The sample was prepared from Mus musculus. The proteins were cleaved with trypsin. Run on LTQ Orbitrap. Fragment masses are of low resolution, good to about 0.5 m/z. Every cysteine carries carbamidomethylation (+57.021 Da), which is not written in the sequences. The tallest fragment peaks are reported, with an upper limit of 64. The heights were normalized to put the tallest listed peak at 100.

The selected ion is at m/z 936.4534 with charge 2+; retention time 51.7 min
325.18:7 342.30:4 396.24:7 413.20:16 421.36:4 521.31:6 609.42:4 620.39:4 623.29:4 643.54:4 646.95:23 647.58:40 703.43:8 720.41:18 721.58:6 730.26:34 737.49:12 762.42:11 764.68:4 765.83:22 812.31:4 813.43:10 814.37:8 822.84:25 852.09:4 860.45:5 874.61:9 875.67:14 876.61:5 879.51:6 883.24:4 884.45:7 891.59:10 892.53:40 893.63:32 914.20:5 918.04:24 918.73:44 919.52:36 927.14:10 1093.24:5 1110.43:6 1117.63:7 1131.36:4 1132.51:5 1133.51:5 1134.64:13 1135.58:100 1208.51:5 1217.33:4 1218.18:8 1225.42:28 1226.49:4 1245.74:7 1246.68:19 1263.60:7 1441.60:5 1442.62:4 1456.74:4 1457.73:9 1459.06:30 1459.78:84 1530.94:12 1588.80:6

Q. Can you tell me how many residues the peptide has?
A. The peptide is 16 residues long.

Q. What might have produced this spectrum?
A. NLNAPVQPFEDPEHMK(+6.02), 0.99

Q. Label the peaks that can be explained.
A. {"325.18": "b3-NH3", "342.30": "b3", "396.24": "b4-NH3", "413.20": "b4", "421.36": "y3", "609.42": "b6", "647.58": "y5", "720.41": "b7-NH3", "721.58": "b7-NH3 13C", "730.26": "y12++", "737.49": "b7", "762.42": "y6", "765.83": "y13++", "822.84": "y14++", "879.51": "y15++", "891.59": "y7", "1110.43": "b10", "1117.63": "y9-H2O", "1135.58": "y9", "1208.51": "b11-NH3", "1225.42": "b11", "1226.49": "b11 13C", "1245.74": "y10-H2O", "1246.68": "y10-NH3", "1263.60": "y10", "1459.78": "y12", "1530.94": "y13", "1588.80": "b14"}

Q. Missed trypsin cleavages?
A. The peptide contains none.

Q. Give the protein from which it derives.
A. Prolow-density lipoprotein receptor-related protein 1 (Lrp1, Q91ZX7), residues 2220 to 2235.

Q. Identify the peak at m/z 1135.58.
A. m/z: 1135.58 | Ion: y9 | Description: the last 9 residues (PFEDPEHMK), charge 1+

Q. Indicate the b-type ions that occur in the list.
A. b3, b4, b6, b7, b10, b11 and b14.